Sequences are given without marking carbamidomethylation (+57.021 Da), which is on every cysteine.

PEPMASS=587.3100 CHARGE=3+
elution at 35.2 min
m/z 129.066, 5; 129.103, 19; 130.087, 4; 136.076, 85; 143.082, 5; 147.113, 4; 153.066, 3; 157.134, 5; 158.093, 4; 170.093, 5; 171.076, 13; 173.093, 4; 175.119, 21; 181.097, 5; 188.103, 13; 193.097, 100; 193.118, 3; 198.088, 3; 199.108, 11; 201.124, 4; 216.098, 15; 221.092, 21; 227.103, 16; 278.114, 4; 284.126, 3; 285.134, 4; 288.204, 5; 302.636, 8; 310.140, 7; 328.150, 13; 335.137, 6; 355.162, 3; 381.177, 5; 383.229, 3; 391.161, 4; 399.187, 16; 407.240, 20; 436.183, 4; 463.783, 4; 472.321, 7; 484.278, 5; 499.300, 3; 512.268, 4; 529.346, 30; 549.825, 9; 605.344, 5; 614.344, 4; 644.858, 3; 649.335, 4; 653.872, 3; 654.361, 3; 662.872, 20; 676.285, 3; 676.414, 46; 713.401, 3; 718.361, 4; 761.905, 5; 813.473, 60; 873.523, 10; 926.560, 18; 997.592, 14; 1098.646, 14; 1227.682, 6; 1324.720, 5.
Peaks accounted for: 129.066 int GA, 136.076 imm. Y, 158.093 y1-NH3, 173.093 int TA, 175.119 y1, 181.097 int TP-H2O, 188.103 int NT-CO, 193.097 a2, 198.088 int NT-H2O, 199.108 int TP, 216.098 int NT, 221.092 b2, 227.103 int PE, 278.114 int YN, 285.134 int HF, 288.204 y2, 310.140 int TPE-H2O, 328.150 int TPE, 335.137 b3, 399.187 int PETA, 407.240 y7^2, 436.183 b4, 463.783 y8^2, 472.321 y4, 499.300 y9^2, 512.268 int PETAI, 529.346 y5, 549.825 y10^2, 605.344 y11-H2O^2, 614.344 y11^2, 649.335 int PETAIH, 653.872 y12-H2O^2, 654.361 y12-NH3^2, 662.872 y12^2, 676.414 y6, 713.401 y13^2, 761.905 y14-NH3^2, 813.473 y7, 926.560 y8, 997.592 y9, 1098.646 y10, 1227.682 y11
Candidates:
1) GYNTPETAIHFGAILR (99%)
PTMs: none
Elemental formula: C80H122N22O23
Calculated monoisotopic mass: 1758.9053 Da
Explained intensity: 84%
Bonds covered: 13 of 15
From protein: Calcium binding protein 39 (EmuJ_000203600, A0A087W0P8)
Location: 183-198
Organism: Echinococcus multilocularis
Precursor neutral mass: 1758.908 Da
Order not shown by the fragments: G1-Y2, A13-I14

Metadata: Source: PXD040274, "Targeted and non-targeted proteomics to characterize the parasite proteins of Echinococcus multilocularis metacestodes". The sample was obtained from Echinococcus multilocularis. Conditions of this sample: material: metacestode vesicle tissue; method: nanoLC C18, Q Exactive, data-dependent label-free. The digestion used trypsin. The fragmentation method was HCD.